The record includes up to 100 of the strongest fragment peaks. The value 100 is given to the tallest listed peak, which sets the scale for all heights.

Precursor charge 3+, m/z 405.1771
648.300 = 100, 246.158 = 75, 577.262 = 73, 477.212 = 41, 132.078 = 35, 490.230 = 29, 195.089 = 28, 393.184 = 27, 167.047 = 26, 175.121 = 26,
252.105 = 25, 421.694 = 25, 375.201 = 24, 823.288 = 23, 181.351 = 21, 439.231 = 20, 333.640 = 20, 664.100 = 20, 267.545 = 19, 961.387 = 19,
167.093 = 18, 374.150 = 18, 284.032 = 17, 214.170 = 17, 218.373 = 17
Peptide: NQEGHASDEAR
Chance of being right: 0.99
Next best: -
Monoisotopic mass: 1212.5119 Da | Explained intensity: 61% | Bonds covered: 8 of 10 | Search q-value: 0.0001 | Precursor neutral mass: 1212.509 Da | Stretches of unproven order: N1-E3
Matched peaks: 175.121 -> y1 +R, 246.158 -> y2 +A, 375.201 -> y3 +E, 490.230 -> y4 +D, 577.262 -> y5 +S, 648.300 -> y6 +A, 393.184 -> y7^2 +H, 421.694 -> y8^2 +G, 477.212 -> y9-H2O^2, 167.093 -> GH-CO internal, 195.089 -> GH internal

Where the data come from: Proteins were proteolysed with trypsin. Fragmentation by HCD; spectra measured on Orbitrap Exploris 480.